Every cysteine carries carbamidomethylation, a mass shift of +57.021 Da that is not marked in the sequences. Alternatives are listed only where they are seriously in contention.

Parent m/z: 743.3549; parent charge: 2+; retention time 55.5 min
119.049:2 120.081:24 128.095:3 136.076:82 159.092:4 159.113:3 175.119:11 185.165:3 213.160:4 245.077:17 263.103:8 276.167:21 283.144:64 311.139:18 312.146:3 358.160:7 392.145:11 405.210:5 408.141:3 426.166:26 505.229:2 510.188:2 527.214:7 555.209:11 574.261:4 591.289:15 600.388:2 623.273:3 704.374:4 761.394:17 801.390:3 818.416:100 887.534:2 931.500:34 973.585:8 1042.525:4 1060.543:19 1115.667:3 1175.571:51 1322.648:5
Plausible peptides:
#1 YFDEIGGIWETR [99%]
Modifications: none; Theoretical neutral mass: 1484.6936 Da; Error: +1.1 ppm; Intensity explained: 93%; Bond coverage: 11 of 11; Protein: Aminopeptidase N (FRAAL1858, Q0RPM3); Location: 773-784; Species: Frankia alni; Measured neutral mass: 1484.695 Da
What each peak is: Imm-F at 120.081, Imm-Y at 136.076, Imm-W at 159.092, y1 at 175.119, int DE at 245.077, int FD at 263.103, y2 at 276.167, a2 at 283.144, b2 at 311.139, int DEI at 358.160, int FDE at 392.145, y3 at 405.210, b3 at 426.166, int FDEI at 505.229, a4 at 527.214, b4 at 555.209, y4-17 at 574.261, y4 at 591.289, y5 at 704.374, y6 at 761.394, y7-17 at 801.390, y7 at 818.416, y8 at 931.500, y9-18 at 1042.525, y9 at 1060.543, y10 at 1175.571, y11 at 1322.648

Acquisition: Biological source: Frankia alni ACN14a. Proteomic profiling of the nitrogen-fixing actinobacterium Frankia alni ACN14a to define proteins involved in its molecular dialogue with its actinorhizal plant host. Sample details: strain: ACN14a. Enzyme used for proteolysis: trypsin. Instrument: Q Exactive.